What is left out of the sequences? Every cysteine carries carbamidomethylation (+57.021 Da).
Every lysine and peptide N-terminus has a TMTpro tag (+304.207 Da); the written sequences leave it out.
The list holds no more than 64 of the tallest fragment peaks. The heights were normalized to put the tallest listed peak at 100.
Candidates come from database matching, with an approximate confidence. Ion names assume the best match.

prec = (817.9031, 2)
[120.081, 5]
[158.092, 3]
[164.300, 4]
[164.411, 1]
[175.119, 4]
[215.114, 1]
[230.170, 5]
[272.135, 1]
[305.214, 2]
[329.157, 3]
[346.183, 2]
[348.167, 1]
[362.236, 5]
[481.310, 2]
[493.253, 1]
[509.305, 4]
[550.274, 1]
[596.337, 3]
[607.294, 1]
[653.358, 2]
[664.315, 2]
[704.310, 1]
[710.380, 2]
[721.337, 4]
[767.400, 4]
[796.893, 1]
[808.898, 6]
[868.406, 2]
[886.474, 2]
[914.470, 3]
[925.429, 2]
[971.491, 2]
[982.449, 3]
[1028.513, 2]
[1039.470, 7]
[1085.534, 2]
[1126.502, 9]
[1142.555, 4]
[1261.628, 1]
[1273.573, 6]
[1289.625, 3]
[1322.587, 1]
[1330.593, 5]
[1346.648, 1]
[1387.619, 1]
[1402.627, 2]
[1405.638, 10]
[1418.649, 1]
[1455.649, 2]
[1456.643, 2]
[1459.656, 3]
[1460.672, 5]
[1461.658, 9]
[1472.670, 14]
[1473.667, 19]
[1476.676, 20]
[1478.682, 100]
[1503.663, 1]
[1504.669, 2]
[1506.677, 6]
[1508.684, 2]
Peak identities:
mz,ion
175.119,y1
346.183,y4
493.253,y5
550.274,y6
607.294,y7
664.315,y8
721.337,y9
868.406,y10
925.429,y11
982.449,y12
1039.470,y13
1126.502,y14
1273.573,y15
362.236,b1
509.305,b2
596.337,b3
653.358,b4
710.380,b5
767.400,b6
914.470,b7
971.491,b8
1028.513,b9
1085.534,b10
1142.555,b11
1289.625,b12
1346.648,b13
158.092,y1-17
215.114,y2-17
272.135,y3-17
329.157,y4-17
704.310,y9-17
481.310,a2
886.474,a7
1261.628,a12
808.898,precursor-18^2
120.081,immonium F
305.214,tag ion
Rank 1: GFSGGGFGGGGFGGGR (confident, 99%)
Modifications: only the fixed ones; Molecular formula: C66[13C]7H104N20[15N]2O21; Monoisotopic mass: 1633.7922 Da; Mass error: -0.3 ppm; Bond coverage: 14 of 15; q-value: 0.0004; Protein match: Keratin, type II cytoskeletal 2 epidermal (KRT2, P35908); Protein positions: 107-122; Species: Homo sapiens; Measured neutral mass: 1633.792 Da; Cleavage: one end was not made by the enzyme; Order not fixed by the main ion series: none

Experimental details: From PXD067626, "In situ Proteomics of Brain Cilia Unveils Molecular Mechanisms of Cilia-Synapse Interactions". The sample is from Mus musculus. Sample details: extract: streptavidin-enriched biotinylated proteins; fraction: fraction 11. Digested with trypsin. The technique used to fragment the peptides was HCD.